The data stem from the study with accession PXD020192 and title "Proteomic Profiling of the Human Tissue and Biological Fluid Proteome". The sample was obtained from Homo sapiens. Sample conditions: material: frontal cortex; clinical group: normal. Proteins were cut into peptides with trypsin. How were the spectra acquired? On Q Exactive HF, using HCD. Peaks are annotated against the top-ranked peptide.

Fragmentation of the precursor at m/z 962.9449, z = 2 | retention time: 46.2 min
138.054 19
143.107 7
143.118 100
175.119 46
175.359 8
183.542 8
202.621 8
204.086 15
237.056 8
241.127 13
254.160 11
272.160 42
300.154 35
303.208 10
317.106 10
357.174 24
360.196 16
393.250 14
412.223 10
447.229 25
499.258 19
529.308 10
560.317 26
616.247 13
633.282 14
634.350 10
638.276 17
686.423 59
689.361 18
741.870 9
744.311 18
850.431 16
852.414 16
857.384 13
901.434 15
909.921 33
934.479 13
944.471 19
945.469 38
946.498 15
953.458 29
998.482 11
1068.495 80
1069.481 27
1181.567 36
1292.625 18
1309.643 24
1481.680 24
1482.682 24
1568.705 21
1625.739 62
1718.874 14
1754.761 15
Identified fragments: [(143.118, "a1"), (175.119, "y1"), (272.160, "a2"), (300.154, "b2"), (317.106, "internal-GSGD"), (357.174, "b3"), (360.196, "y4"), (447.229, "y5"), (560.317, "y6"), (616.247, "b6"), (689.361, "y7"), (744.311, "b7"), (852.414, "y8"), (857.384, "b8"), (953.458, "y9"), (1068.495, "y10"), (1181.567, "y11"), (1292.625, "y12-NH3"), (1309.643, "y12"), (1481.680, "y14"), (1482.682, "y14 isotope"), (1568.705, "y15"), (1625.739, "y16"), (1754.761, "y17")]
Peptide call: [Carbamidomethyl]-IEGSGDQIDTYELSGGAR
Confidence: favoured
Other contenders: IE[Carbamidomethyl]GSGDQIDTYELSGGAR (outside chance)
These differ only in where the modification sits.